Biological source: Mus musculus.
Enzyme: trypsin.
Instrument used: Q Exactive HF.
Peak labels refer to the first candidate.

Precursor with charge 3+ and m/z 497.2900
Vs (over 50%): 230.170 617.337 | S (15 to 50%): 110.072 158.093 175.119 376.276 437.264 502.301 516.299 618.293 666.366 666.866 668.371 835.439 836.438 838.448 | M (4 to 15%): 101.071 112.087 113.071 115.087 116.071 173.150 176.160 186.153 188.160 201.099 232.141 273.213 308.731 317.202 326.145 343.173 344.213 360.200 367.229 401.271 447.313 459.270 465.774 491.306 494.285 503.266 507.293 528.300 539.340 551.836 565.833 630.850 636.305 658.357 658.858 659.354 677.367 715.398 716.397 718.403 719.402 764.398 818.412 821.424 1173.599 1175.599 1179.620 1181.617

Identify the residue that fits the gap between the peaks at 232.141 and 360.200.
The gap amounts to 128.059; the matching residue is glutamine (Q) at residue mass 128.059.

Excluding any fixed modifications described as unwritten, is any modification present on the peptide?
Yes, it has a TMT 6/10/11-plex tag on the N-terminus and a TMT 6/10/11-plex tag on K2.

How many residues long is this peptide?
Residues: 10.

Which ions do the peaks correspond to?
y1 +R at 175.119; y2 +G at 232.141; y3 +Q at 360.200; y4 +V at 459.270; y6 +GT at 617.337; b4^2 at 437.264; b5^2 +G at 465.774; b6^2 +T at 516.299; b7^2 +V at 565.833; y1-NH3 at 158.093; y3-NH3 at 343.173; b6-H2O^2 at 507.293; immonium Q at 101.071; immonium R-NH3 at 112.087; cleaved tag at 230.170

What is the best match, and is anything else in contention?
(tmt)-GK(tmt)NDGTVQGR
Probability correct: 99%

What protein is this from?
Dynactin subunit 1 (Dctn1, O08788), residues 67 to 76.

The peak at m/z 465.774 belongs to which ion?
At m/z 465.774: b5^2, corresponding to the first 5 residues (GKNDG), charge 2+.

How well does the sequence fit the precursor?
+4.5 ppm, based on a calculated m/z of 497.2878.

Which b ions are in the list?
b4, b5, b6 and b7.